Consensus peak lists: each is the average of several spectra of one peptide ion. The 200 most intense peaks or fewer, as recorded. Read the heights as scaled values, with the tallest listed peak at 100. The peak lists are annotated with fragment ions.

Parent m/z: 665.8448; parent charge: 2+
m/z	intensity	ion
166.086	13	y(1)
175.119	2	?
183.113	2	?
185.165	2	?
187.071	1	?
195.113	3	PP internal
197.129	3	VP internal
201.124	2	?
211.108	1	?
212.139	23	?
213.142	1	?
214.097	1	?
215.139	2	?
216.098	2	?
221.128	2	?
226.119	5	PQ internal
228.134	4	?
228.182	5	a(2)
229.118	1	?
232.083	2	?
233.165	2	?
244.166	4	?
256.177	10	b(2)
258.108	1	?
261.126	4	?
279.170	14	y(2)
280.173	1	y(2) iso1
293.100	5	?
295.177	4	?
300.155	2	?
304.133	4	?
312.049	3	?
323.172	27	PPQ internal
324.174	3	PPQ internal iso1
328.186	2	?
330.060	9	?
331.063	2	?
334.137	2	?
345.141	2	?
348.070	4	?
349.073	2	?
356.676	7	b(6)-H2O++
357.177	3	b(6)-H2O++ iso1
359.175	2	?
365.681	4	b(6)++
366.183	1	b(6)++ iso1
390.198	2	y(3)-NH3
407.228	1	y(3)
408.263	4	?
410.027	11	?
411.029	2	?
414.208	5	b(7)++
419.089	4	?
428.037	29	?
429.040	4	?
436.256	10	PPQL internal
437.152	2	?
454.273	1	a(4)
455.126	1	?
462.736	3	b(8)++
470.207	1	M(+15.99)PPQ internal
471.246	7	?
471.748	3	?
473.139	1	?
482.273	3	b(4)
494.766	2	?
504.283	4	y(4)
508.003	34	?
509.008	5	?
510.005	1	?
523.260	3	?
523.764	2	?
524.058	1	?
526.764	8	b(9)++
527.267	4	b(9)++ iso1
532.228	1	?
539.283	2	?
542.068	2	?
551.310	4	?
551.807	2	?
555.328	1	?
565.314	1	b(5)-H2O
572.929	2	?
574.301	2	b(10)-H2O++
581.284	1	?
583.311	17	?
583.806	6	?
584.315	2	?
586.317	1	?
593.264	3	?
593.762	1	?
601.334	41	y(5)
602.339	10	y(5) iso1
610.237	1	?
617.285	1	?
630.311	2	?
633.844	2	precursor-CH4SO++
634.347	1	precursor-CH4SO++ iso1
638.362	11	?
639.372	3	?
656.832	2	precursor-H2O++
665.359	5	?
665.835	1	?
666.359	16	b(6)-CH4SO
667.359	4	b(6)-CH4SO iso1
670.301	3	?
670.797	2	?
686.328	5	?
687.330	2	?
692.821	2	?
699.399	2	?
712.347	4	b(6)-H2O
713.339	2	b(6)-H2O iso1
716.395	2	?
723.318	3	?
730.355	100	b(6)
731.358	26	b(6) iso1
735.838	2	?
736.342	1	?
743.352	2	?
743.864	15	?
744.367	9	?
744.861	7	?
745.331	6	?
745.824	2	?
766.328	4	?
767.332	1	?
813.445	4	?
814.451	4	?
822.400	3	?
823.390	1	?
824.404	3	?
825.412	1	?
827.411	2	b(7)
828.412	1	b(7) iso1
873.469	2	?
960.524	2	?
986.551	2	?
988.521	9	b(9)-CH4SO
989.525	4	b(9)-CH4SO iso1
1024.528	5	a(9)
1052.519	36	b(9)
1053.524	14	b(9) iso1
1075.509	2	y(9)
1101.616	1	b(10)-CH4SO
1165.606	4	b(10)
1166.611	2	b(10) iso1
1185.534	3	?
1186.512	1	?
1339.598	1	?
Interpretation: RVPETM(+15.99)PPQLF
Match probability: 99%
Modified residues: oxidation on M6
Calculated monoisotopic mass: 1329.6751 Da
Bonds covered: 7 of 10
Taxon: Escherichia coli

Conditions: Sample origin: Escherichia coli. For these spectra the fragmentation method was HCD.